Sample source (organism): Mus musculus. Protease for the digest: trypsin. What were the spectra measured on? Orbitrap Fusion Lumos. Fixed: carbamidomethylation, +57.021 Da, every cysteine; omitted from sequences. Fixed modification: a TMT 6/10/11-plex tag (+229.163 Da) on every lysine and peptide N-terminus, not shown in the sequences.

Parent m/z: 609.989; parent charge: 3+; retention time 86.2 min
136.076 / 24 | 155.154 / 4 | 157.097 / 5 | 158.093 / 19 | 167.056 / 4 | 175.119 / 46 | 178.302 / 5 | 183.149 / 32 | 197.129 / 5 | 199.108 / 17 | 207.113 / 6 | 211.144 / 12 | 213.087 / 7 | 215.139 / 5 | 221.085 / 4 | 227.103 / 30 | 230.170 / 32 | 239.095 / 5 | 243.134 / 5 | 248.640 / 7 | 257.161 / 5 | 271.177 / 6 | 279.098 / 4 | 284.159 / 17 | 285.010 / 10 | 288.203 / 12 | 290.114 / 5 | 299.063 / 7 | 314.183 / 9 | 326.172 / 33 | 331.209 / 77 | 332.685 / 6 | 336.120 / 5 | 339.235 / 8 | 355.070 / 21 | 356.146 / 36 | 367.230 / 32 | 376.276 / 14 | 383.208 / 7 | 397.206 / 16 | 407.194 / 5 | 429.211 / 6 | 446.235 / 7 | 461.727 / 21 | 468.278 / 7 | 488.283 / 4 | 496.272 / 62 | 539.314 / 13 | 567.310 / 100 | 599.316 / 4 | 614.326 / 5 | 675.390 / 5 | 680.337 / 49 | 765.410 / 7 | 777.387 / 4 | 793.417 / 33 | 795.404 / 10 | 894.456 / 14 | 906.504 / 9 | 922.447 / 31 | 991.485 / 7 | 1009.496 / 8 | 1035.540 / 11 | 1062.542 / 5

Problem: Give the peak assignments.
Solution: 175.119 = y(1), 331.209 = y(3), 446.235 = y(4), 680.337 = y(6), 906.504 = y(8), 367.230 = b(1), 496.272 = b(2), 248.640 = b(2)^2, 567.310 = b(3), 284.159 = b(3)^2, 332.685 = b(4)^2, 397.206 = b(5)^2, 922.447 = b(6), 461.727 = b(6)^2, 1035.540 = b(7), 158.093 = y(1)-NH3, 257.161 = y(2)-NH3, 314.183 = y(3)-NH3, 429.211 = y(4)-NH3, 339.235 = a(1), 468.278 = a(2), 539.314 = a(3), 894.456 = a(6), 157.097 = int(GV), 199.108 = int(PE-CO), 215.139 = int(EL-CO), 227.103 = int(PE), 243.134 = int(EL), 279.098 = int(YD), 336.120 = int(YDG), 356.146 = int(PEE), 136.076 = imm. Y, 230.170 = cleaved tag

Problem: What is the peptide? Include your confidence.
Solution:
* HEAPEELLAYDGVR - firm, 99%

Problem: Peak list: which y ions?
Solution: y1, y3, y4, y6 and y8.

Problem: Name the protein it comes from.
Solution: Transducin beta-like protein 3 (Tbl3, Q8C4J7), residues 741 to 754.

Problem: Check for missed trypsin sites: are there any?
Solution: Missed cleavages: none.